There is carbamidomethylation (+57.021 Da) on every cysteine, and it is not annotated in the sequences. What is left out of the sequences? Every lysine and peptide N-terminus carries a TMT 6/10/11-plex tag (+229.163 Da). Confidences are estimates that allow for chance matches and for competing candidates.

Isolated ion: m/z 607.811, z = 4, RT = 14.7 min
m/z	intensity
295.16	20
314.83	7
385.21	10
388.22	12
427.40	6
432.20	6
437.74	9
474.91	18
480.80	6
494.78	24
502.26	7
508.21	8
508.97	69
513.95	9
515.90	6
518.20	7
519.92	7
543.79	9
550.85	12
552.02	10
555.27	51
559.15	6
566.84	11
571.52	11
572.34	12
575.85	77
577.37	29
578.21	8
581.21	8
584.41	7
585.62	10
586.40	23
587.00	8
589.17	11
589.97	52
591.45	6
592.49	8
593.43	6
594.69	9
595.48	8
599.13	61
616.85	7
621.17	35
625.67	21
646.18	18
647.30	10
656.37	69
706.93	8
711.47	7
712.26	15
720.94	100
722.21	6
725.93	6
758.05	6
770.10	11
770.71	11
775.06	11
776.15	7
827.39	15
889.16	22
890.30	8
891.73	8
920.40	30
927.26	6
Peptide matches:
#1 SNSQENVEASHPSQDGKR (99%)
Modifications: only the fixed ones
Elemental formula: C93[13C]8H164N30[15N]2O37
Cleavages seen: 10 of 17
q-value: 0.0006
Measured neutral mass: 2427.215 Da
Peaks accounted for: 589.17: y3; 295.16: y3(2+); 508.97: y7(2+); 577.37: y8(2+); 621.17: y9(2+); 656.37: y10(2+); 720.94: y11(2+); 770.10: y12(2+); 827.39: y13(2+); 891.73: y14(2+); 518.20: b3; 646.18: b4; 775.06: b5; 889.16: b6; 594.69: b9(2+); 706.93: b11(2+); 920.40: b15(2+); 585.62: b9-H2O(2+); 647.30: b4+i; 776.15: b5+i; 890.30: b6+i

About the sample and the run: The analysed material came from Homo sapiens. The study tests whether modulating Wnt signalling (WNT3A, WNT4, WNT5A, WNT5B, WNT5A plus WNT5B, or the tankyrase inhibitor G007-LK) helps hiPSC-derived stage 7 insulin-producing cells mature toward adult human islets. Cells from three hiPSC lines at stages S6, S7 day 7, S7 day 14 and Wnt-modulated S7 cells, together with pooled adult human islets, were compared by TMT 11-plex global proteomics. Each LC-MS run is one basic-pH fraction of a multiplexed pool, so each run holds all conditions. Recorded for this sample: run type: fraction series; material: hiPSC-derived pancreatic endocrine cells and adult pancreatic islets (mixed in TMT pool); extract: basic pH reversed-phase peptide fraction. Enzymatic digestion was performed using trypsin. Which instrument and fragmentation? Orbitrap Fusion and CID. MS2 resolution: low (0.5 m/z tolerance).